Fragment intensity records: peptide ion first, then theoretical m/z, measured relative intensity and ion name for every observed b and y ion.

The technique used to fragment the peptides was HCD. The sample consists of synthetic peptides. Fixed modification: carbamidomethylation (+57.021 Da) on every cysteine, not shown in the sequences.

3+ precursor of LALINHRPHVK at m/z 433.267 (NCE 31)
147.113	14	y1
185.128	27	b2
246.181	8	y2
298.213	4	b3
387.230	5	y6(2+)
444.252	22	y7(2+)
480.293	12	y4
500.794	36	y8(2+)
557.336	94	y9(2+)
592.854	100	y10(2+)
636.394	6	y5
773.453	7	y6
887.496	16	y7
1000.580	2	y8

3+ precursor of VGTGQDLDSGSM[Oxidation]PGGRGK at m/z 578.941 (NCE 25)
147.113	9	y1
157.097	15	b2
204.134	4	y2
258.145	14	b3
286.169	13	y6(2+)
359.687	6	y7(2+)
443.225	5	b5
475.230	11	y10(2+)
532.743	9	y11(2+)
558.252	17	b6
571.331	46	y6
589.285	16	y12(2+)
646.799	27	y13(2+)
710.828	20	y14(2+)
739.339	62	y15(2+)
786.363	14	b8
789.862	43	y16(2+)
818.373	100	y17(2+)

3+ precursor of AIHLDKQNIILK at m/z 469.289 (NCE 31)
147.113	68	y1
185.128	12	b2
260.197	49	y2
322.187	42	b3
373.281	32	y3
403.730	3	b7(2+)
428.784	14	y7(2+)
435.271	9	b4
460.751	12	b8(2+)
486.298	13	y8(2+)
486.365	9	y4
517.293	27	b9(2+)
542.840	43	y9(2+)
550.298	17	b5
573.835	13	b10(2+)
600.408	26	y5
611.369	100	y10(2+)
630.377	2	b11(2+)
667.911	2	y11(2+)
678.393	7	b6
728.466	11	y6
806.452	4	b7
856.561	6	y7
920.495	6	b8
971.588	18	y8
1033.579	10	b9
1084.672	8	y9
1146.663	4	b10

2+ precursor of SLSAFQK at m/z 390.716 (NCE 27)
147.113	4	y1
201.123	20	b2
275.171	9	y2
288.155	2	b3
290.658	1	y5(2+)
347.200	1	y6(2+)
359.193	1	b4
422.240	15	y3
493.277	10	y4
580.309	100	y5
693.393	2	y6

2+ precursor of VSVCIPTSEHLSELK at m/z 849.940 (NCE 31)
147.113	2	y1
187.108	7	b2
260.197	3	y2
286.176	3	b3
389.239	1	y3
446.207	14	b4
476.271	4	y4
522.272	1	y9(2+)
559.291	1	b5
570.798	11	y10(2+)
589.356	4	y5
627.340	2	y11(2+)
707.356	1	y12(2+)
726.414	7	y6
756.890	1	y13(2+)
800.406	1	y14(2+)
855.457	2	y7
942.489	4	y8
1043.537	4	y9
1110.525	1	b10
1140.589	100	y10
1223.609	1	b11
1253.674	9	y11
1310.641	1	b12
1413.704	8	y12
1439.683	1	b13
1512.773	1	y13

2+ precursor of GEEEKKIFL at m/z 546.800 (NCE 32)
132.102	26	y1
187.071	100	b2
279.170	90	y2
316.114	22	b3
389.247	6	y6(2+)
392.254	3	y3
407.719	8	b7(2+)
445.157	14	b4
453.768	20	y7(2+)
481.253	28	b8(2+)
518.290	10	y8(2+)
520.349	23	y4
573.251	8	b5
648.444	28	y5
701.346	39	b6
777.487	25	y6
814.430	75	b7
906.529	22	y7
961.499	13	b8

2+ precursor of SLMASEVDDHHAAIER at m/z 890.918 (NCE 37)
175.119	28	y1
201.123	86	b2
304.162	12	y2
332.164	30	b3
403.201	10	b4
474.736	4	y8(2+)
488.283	25	y4
532.249	5	y9(2+)
559.320	46	y5
581.784	9	y10(2+)
689.821	9	y12(2+)
696.379	50	y6
725.339	9	y13(2+)
790.860	10	y14(2+)
833.438	100	y7
948.465	32	y8
1063.492	35	y9
1085.457	6	b10
1162.560	24	y10
1222.516	4	b11
1291.603	17	y11
1378.635	37	y12
1449.672	23	y13
1580.712	8	y14

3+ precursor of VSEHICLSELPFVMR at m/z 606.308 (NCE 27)
175.119	2	y1
187.108	1	b2
306.159	1	y2
325.178	40	y5(2+)
363.666	1	b6(2+)
381.720	4	y6(2+)
405.228	5	y3
420.208	2	b7(2+)
453.209	1	b4
463.724	3	b8(2+)
528.245	7	b9(2+)
552.296	9	y4
566.293	4	b5
584.787	2	b10(2+)
633.313	1	b11(2+)
649.349	100	y5
726.324	6	b6
762.433	7	y6
839.408	10	b7
859.424	2	y14(2+)
891.476	5	y7
926.440	4	b8
978.508	4	y8
1055.483	31	b9
1168.567	10	b10

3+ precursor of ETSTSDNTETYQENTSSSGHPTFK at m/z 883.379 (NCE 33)
147.113	8	y1
231.098	19	b2
294.181	15	y2
318.130	4	b3
395.229	5	y3
492.282	100	y4
629.341	6	y5
686.362	9	y6
773.394	15	y7
791.860	6	y14(2+)
842.384	10	y15(2+)
860.426	22	y8
947.458	32	y9
957.429	8	y17(2+)
1014.451	5	y18(2+)
1048.506	20	y10
1115.480	4	y20(2+)
1162.549	28	y11
1291.591	27	y12
1419.650	10	y13
1582.713	8	y14

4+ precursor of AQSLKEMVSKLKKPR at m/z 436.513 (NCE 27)
175.119	21	y1
200.103	13	b2
264.684	1	y4(2+)
272.172	4	y2
287.135	1	b3
321.227	2	y5(2+)
400.267	2	y3
428.790	9	y7(2+)
448.611	8	y11(3+)
478.324	11	y8(2+)
486.306	7	y12(3+)
515.317	100	y13(3+)
528.362	4	y4
543.844	7	y9(2+)
558.003	14	y14(3+)
608.366	11	y10(2+)
641.446	3	y5
657.357	2	b6
672.413	12	y11(2+)

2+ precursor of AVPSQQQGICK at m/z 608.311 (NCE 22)
147.113	1	y1
171.113	3	b2
268.166	1	b3
307.143	1	y2
420.228	1	y3
431.216	1	y7(2+)
474.732	1	y8(2+)
477.249	1	y4
483.256	1	b5
523.258	100	y9(2+)
572.793	1	y10(2+)
605.308	1	y5
611.315	1	b6
733.366	1	y6
739.373	1	b7
861.425	1	y7
909.479	1	b9
948.457	1	y8
1045.510	8	y9
1069.510	1	b10